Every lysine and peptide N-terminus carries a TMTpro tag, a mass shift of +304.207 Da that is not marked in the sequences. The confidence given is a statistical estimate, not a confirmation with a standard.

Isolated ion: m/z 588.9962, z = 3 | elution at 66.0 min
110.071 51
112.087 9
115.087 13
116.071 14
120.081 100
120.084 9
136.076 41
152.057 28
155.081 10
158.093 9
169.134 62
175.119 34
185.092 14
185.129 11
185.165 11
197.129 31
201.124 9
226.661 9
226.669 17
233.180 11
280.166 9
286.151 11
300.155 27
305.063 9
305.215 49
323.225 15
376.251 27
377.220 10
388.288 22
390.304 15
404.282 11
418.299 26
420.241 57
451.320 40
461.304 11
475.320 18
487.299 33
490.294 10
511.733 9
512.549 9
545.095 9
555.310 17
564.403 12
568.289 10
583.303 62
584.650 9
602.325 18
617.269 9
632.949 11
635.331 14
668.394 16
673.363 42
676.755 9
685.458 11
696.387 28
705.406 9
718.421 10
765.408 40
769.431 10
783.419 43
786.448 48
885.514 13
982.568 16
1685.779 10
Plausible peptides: {"DYLSPVLADLAQR": "very strong, 99%"}
Formula: C73[13C]7H130N18[15N]2O24
Error: -4.2 ppm
Explained intensity: 44%
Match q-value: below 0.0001
Protein: Ribosome-releasing factor 2, mitochondrial (GFM2, Q969S9)
Taxon: Homo sapiens
Measured neutral mass: 1763.967 Da
Labelled peaks:
ion	m/z
b2	583.303
b1	420.241
cleaved tag	305.215
y7	786.448
b4	783.419
y6	673.363
immonium Y	136.076
b4-H2O	765.408
y1	175.119
y4	487.299
b3	696.387
int. LAD	300.155
y5	602.325
a2	555.310
a3	668.394
y9	982.568
y8	885.514
y2-NH3	286.151
y1-NH3	158.093
immonium R-NH3	112.087

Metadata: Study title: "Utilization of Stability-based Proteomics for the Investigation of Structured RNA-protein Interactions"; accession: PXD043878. Origin (species): Homo sapiens. Proteins were digested with trypsin. MS2 spectra: HCD, acquired on Orbitrap Exploris 480.